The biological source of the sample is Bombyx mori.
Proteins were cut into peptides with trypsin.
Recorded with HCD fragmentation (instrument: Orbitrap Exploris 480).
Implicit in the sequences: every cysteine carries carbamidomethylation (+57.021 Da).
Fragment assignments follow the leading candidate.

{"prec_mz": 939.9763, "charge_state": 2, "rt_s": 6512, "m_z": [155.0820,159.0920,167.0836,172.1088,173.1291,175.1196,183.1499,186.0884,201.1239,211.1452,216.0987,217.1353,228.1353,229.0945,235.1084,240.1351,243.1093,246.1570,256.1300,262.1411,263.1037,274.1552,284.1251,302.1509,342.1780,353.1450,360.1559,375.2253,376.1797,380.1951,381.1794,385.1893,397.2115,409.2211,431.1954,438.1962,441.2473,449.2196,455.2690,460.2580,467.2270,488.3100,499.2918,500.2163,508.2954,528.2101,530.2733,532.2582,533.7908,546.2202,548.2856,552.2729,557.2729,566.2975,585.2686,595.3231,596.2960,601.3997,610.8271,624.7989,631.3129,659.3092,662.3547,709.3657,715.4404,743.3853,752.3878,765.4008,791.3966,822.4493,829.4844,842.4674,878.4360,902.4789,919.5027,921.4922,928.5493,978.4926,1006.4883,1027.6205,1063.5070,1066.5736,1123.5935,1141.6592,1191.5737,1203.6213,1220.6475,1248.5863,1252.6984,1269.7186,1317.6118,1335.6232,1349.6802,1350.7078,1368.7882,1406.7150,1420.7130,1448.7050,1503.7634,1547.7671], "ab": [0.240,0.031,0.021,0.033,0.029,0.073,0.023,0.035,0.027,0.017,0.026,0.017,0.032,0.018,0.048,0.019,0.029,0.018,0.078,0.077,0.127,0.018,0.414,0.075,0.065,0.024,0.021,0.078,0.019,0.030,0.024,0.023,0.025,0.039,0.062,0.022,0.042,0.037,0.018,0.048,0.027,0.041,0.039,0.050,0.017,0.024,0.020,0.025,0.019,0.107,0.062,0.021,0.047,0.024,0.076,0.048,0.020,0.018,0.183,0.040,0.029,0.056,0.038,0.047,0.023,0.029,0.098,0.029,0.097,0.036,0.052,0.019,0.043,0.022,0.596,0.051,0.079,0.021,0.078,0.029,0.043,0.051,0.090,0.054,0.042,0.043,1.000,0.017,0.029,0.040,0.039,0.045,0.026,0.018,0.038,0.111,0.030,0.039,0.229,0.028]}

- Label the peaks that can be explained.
  175.1196 = y1+ +R, 246.1570 = y2+ +A, 409.2211 = y3+ +Y, 508.2954 = y4+ +V, 595.3231 = y5+ +S, 709.3657 = y6+ +N, 822.4493 = y7+ +L, 919.5027 = y8+ +P, 460.2580 = y8++, 1066.5736 = y9+ +F, 533.7908 = y9++, 1123.5935 = y10+ +G, 1220.6475 = y11+ +P, 610.8271 = y11++, 1349.6802 = y12+ +E, 1406.7150 = y13+ +G, 1503.7634 = y14+ +P, 752.3878 = y14++, 263.1037 = b2+ +FD, 659.3092 = b6+, 902.4789 = y8-NH3+, 1203.6213 = y11-NH3+, 743.3853 = y14-H2O++, 235.1084 = a2+, 631.3129 = a6+, 155.0820 = PG internal, 183.1499 = IP-CO internal, 211.1452 = IP internal, 228.1353 = LN internal, 284.1251 = PGE internal, 302.1509 = PGF internal, 381.1794 = PGEP internal, 397.2115 = IPGE internal, 431.1954 = EPGF internal, 585.2686 = PGEPGF internal

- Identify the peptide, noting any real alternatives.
  1. FDIPGEPGFPLNSVYAR (firm, 99%)

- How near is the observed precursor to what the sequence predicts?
  The theoretical m/z is 939.9729, which gives an error of +3.6 ppm.